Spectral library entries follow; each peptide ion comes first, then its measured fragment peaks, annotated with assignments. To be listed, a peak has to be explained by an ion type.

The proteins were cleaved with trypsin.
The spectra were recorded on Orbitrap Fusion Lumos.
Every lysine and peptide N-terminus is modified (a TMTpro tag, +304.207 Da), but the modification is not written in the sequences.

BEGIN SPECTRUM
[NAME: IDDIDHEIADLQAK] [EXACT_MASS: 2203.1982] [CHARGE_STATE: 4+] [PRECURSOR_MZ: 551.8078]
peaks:
(110.07, 13) (immonium H)
(305.21, 16) (tag ion)
(418.30, 10) (b1)
(451.32, 92) (y1)
(507.26, 40) (b6(2+))
(522.36, 58) (y2)
(571.79, 100) (b7(2+))
(628.33, 32) (b8(2+))
(633.39, 16) (y3-NH3)
(648.35, 17) (b3)
(663.85, 21) (b9(2+))
(712.36, 5) (b10-H2O(2+))
(721.36, 95) (b10(2+))
(876.46, 38) (b5)
END SPECTRUM
Estimated probability: 0.99

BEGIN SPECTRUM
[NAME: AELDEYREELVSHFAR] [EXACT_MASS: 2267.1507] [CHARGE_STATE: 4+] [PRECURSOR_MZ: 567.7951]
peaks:
(110.07, 28) (immonium H)
(175.12, 14) (y1)
(225.10, 8) (internal SH)
(246.16, 11) (y2)
(257.14, 2) (internal HF-CO)
(265.64, 29) (y4(2+))
(285.13, 5) (internal HF)
(300.16, 5) (y5-H2O(2+))
(309.16, 14) (y5(2+))
(348.26, 2) (a1)
(358.70, 4) (y6(2+))
(372.17, 6) (internal SHF)
(376.20, 5) (y3-NH3)
(376.25, 16) (b1)
(393.22, 62) (y3)
(443.20, 4) (internal SHFA)
(449.21, 2) (internal EYR)
(469.58, 4) (y11(3+))
(469.91, 5) (y11(3+) 13C)
(477.30, 2) (a2)
(505.29, 38) (b2)
(513.26, 5) (y4-NH3)
(530.28, 31) (y4)
(599.30, 8) (y5-H2O)
(613.82, 4) (y10-NH3(2+))
(617.31, 61) (y5)
(618.38, 7) (b3)
(622.33, 3) (y10(2+))
(647.32, 3) (b8-NH3(2+))
(655.83, 9) (b8(2+))
(703.86, 14) (y11(2+))
(716.38, 14) (y6)
(720.35, 100) (b9(2+))
(733.40, 17) (b4)
(776.89, 49) (b10(2+))
(825.90, 17) (y13(2+))
(860.94, 12) (b12-H2O(2+))
(869.94, 12) (b12(2+))
(882.44, 12) (y14(2+))
(937.96, 4) (y15-H2O(2+))
(946.96, 17) (y15(2+))
(1087.56, 3) (y9)
END SPECTRUM
Estimated probability: 0.99

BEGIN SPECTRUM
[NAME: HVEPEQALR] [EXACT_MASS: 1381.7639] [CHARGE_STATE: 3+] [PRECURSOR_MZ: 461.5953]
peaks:
(175.12, 8) (y1)
(199.11, 4) (internal EP-CO)
(209.09, 2) (internal EP-H2O)
(221.64, 25) (b1(2+))
(227.10, 5) (internal EP)
(271.17, 10) (b2(2+))
(288.20, 3) (y2)
(305.21, 8) (tag ion)
(335.70, 10) (b3(2+))
(355.16, 8) (internal PEQ)
(357.20, 9) (y6(2+))
(359.24, 7) (y3)
(384.22, 2) (b4(2+))
(414.28, 19) (a1)
(426.20, 4) (internal PEQA)
(442.27, 100) (b1)
(470.27, 4) (y4-NH3)
(487.30, 21) (y4)
(513.35, 3) (a2)
(541.34, 11) (b2)
(598.33, 5) (y5-H2O)
(616.34, 19) (y5)
(670.38, 9) (b3)
(696.37, 4) (y6-NH3)
(713.39, 68) (y6)
(824.43, 9) (y7-H2O)
(842.44, 12) (y7)
(941.50, 4) (y8)
END SPECTRUM
Estimated probability: 0.99

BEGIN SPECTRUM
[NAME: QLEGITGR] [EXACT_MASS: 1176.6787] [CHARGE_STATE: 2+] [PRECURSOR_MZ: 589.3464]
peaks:
(175.12, 32) (y1)
(215.11, 11) (y2-NH3)
(232.14, 8) (y2)
(300.15, 4) (internal LEG)
(305.21, 16) (tag ion)
(316.16, 23) (y3-NH3)
(333.19, 10) (y3)
(405.28, 9) (a1)
(433.27, 43) (b1)
(446.27, 7) (y4)
(486.27, 9) (y5-NH3)
(503.29, 100) (y5)
(546.36, 24) (b2)
(580.34, 23) (precursor-H2O(2+))
(632.34, 15) (y6)
(647.41, 4) (a3)
(675.40, 41) (b3)
(728.40, 6) (y7-NH3)
(732.42, 60) (b4)
(745.42, 30) (y7)
(817.51, 14) (a5)
(845.50, 28) (b5)
(946.55, 14) (b6)
END SPECTRUM
Estimated probability: 0.99

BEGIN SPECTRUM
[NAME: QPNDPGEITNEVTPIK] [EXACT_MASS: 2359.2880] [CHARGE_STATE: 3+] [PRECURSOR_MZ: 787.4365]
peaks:
(183.15, 5) (internal PI-CO)
(201.12, 3) (internal VT)
(211.14, 2) (internal PI)
(215.14, 3) (internal IT)
(216.10, 6) (internal TN)
(244.09, 7) (internal NE)
(284.12, 17) (internal PGE)
(305.22, 4) (tag ion)
(327.13, 4) (internal PND)
(331.23, 15) (y3(2+))
(343.16, 3) (internal NEV)
(345.14, 11) (internal TNE)
(381.76, 6) (y4(2+))
(397.21, 4) (internal PGEI)
(405.28, 4) (a1)
(433.27, 54) (b1)
(451.32, 43) (y1)
(458.22, 4) (internal EITN)
(498.26, 2) (internal PGEIT)
(564.40, 13) (y2)
(610.25, 4) (internal PNDPGE)
(643.45, 2) (y3-H2O)
(644.37, 10) (b3)
(661.46, 100) (y3)
(759.40, 87) (b4)
(762.50, 45) (y4)
(861.58, 9) (y5)
(896.45, 2) (b6-NH3)
(913.47, 7) (b6)
(972.60, 2) (y6-H2O)
(990.62, 2) (y6)
(1014.52, 2) (a7)
(1025.49, 2) (b7-NH3)
(1042.51, 37) (b7)
(1104.66, 2) (y7)
(1127.60, 2) (a8)
(1155.59, 14) (b8)
(1238.63, 2) (b9-H2O)
(1256.65, 4) (b9)
(1499.73, 2) (b11)
END SPECTRUM
Estimated probability: 0.99